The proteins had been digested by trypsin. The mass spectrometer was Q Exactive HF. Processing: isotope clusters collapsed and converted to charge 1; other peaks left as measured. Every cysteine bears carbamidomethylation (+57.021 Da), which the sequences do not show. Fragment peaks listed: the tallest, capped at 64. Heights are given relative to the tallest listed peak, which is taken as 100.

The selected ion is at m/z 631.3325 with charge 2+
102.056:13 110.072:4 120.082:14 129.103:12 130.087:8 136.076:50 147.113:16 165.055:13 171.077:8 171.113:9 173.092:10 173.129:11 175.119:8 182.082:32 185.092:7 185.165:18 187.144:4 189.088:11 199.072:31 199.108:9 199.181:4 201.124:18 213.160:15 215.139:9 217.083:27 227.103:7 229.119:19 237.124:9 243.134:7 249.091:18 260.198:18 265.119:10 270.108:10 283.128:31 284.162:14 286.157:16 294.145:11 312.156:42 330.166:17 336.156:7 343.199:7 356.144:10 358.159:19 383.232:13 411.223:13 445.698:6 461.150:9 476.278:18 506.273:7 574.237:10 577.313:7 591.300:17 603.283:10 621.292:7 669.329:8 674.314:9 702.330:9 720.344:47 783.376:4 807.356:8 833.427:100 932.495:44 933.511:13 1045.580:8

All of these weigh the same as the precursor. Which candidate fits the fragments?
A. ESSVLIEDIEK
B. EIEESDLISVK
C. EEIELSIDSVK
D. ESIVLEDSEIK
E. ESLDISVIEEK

Answer: D
Matched b and y fragment ions: 3 for A, 2 for B, 1 for C, 10 for D and 5 for E.

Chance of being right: 0.99
Peak identities:
* 833.427 = y7+
* 720.344 = y6+
* 932.495 = y8+
* 312.156 = b3-H2O+
* 199.072 = b2-H2O+
* 217.083 = b2+
* 358.159 = internal LED
* 260.198 = y2+
* 476.278 = y4+
* 185.165 = internal IV-CO
* 201.124 = internal SI
* 591.300 = y5+
* 330.166 = b3+
* 147.113 = y1+
* 213.160 = internal IV
* 411.223 = b4-H2O+
* 102.056 = a1+
* 129.103 = y1-H2O+
* 173.129 = internal SI-CO
* 189.088 = a2+
* 215.139 = internal LE-CO
* 702.330 = y6-H2O+
* 461.150 = internal EDSE
* 130.087 = y1-NH3+
* 1045.580 = y9+
* 243.134 = internal LE